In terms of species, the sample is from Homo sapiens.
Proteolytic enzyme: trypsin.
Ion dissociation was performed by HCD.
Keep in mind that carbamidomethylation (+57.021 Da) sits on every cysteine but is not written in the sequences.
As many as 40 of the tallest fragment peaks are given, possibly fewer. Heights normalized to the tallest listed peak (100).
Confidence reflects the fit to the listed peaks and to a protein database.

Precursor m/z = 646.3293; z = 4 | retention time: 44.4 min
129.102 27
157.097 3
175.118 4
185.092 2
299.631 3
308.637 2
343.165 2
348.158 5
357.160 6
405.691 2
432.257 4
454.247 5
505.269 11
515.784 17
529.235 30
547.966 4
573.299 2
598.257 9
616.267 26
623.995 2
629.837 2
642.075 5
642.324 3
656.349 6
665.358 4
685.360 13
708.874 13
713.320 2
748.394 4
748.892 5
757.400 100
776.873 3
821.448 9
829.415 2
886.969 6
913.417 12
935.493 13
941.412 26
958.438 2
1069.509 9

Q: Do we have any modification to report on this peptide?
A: Negative.

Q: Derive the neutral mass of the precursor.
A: It is 2581.288 Da, since (m/z − 1.00728) × 4 gives that value.

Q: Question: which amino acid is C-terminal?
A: R, that is, arginine.

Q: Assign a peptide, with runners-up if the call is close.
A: REQDSPPMKPSALDAIREETGVR, very strong

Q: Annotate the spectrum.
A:
757.40	y14^2+
529.24	b4
129.10	int. GV-CO
941.41	b8
616.27	b5
515.78	y9^2+
708.87	y13^2+
935.49	y17^2+
685.36	y19^3+
913.42	a8
505.27	y14^3+
598.26	b5-H2O
821.45	y15^2+
1069.51	b9
656.35	y18^3+
886.97	y16^2+
357.16	b6^2+
454.25	int. PPMK
642.08	precursor-NH3^4+
748.89	y14-NH3^2+
348.16	b6-H2O^2+
665.36	y12^2+
175.12	y1
432.26	y4
748.39	y14-H2O^2+
547.97	y15^3+
776.87	b14^2+
157.10	int. GV
642.32	precursor-NH3^4+ 13C
299.63	b5-H2O^2+
308.64	b5^2+
185.09	int. SP
405.69	b7^2+
573.30	y10^2+
624.00	y17^3+
829.42	y7-NH3
629.84	y11^2+
713.32	b6